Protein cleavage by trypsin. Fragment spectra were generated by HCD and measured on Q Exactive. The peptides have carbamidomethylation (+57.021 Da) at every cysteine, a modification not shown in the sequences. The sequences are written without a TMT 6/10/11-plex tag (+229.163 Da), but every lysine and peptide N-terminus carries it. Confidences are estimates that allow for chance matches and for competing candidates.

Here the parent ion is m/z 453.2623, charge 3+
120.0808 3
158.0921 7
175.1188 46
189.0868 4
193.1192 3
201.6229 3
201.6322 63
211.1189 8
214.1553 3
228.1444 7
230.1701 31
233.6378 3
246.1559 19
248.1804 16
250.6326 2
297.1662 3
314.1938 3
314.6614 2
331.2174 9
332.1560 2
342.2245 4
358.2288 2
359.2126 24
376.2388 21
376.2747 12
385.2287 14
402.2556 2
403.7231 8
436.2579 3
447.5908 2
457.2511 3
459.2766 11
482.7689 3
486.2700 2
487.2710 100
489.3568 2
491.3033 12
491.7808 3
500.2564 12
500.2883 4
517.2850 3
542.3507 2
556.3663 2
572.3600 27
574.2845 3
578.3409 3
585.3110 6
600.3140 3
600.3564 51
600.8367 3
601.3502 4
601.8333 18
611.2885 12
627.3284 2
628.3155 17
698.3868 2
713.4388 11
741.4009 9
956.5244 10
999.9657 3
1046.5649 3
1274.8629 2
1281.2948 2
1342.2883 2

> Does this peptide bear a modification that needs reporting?
No, there is none to report.

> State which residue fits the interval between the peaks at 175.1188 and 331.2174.
A difference of 156.0986 is observed; it matches arginine (R), residue mass 156.1011.

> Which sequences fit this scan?
EQLLQDARR
Est. probability: 0.99
Other candidates: none in contention

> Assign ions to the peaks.
158.09 is y1-NH3 | 175.12 is y1 | 193.12 is y3-NH3²⁺ | 201.63 is y3²⁺ | 228.14 is internal AR | 230.17 is whole tag | 250.63 is y4-NH3²⁺ | 314.19 is y2-NH3 | 314.66 is y5-NH3²⁺ | 331.22 is y2 | 359.21 is b1 | 385.23 is y3-NH3 | 402.26 is y3 | 436.26 is y7²⁺ | 447.59 is precursor-NH3³⁺ | 459.28 is a2 | 487.27 is b2 | 500.26 is y4-NH3 | 500.29 is y8²⁺ | 517.29 is y4 | 572.36 is a3 | 600.36 is b3 | 627.33 is y5-H2O | 628.32 is y5-NH3 | 713.44 is b4 | 741.40 is y6-NH3 | 956.52 is b6

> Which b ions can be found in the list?
b1, b2, b3, b4 and b6.

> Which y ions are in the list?
y1, y2, y3, y4, y7 and y8.

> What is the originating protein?
Laminin subunit beta-2 (LAMB2, P55268), residues 1584 to 1592.

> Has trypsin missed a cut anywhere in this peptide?
n = 1; after R8.